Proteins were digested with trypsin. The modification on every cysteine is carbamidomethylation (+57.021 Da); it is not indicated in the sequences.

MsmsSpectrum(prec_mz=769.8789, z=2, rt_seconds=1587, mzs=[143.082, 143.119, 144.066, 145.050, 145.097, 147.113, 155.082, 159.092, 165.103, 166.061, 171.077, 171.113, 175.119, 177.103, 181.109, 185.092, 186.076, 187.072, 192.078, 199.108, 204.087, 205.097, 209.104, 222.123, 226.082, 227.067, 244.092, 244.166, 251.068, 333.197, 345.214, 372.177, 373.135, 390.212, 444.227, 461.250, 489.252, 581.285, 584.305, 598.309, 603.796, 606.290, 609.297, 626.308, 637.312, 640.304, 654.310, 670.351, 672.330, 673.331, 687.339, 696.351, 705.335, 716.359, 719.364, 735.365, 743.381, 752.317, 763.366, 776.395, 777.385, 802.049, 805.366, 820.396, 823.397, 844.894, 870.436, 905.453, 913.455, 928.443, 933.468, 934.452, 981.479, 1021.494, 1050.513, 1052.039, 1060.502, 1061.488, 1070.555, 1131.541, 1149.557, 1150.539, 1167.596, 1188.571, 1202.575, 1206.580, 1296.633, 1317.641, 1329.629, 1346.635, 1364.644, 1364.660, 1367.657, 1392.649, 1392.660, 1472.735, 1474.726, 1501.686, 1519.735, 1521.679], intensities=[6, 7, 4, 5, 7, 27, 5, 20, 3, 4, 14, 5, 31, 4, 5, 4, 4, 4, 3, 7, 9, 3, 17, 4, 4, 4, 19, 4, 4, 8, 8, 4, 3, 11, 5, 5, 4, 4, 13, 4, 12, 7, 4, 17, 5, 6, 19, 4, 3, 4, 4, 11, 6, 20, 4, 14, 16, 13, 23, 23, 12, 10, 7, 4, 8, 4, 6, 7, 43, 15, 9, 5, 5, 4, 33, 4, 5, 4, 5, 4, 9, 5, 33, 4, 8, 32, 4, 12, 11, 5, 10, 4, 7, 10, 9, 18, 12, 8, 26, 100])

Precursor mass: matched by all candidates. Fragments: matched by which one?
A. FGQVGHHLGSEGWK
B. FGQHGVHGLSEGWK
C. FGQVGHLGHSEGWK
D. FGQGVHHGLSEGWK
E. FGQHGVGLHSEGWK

D, sequence FGQGVHHGLSEGWK. The b and y ion matches total 17 for A, 17 for B, 15 for C, 19 for D and 13 for E.

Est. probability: 99%
Fragment matches:
mz,ion
147.11,y_1+
159.09,imm W
177.10,a_2+
205.10,b_2+
333.20,y_2+
390.21,y_3+
461.25,a_5+
489.25,b_5+
598.31,a_6+
603.80,b_12++
606.29,y_5+
626.31,b_6+
687.34,y_13-H2O++
696.35,y_13++
719.36,y_6+
763.37,b_7+
776.40,y_7+
820.40,b_8+
913.46,y_8+
933.47,b_9+
1050.51,y_9+
1131.54,b_11-H2O+
1149.56,b_11+
1188.57,b_12-H2O+
1206.58,b_12+
1317.64,y_12-NH3+
1364.66,a_13+
1392.65,b_13+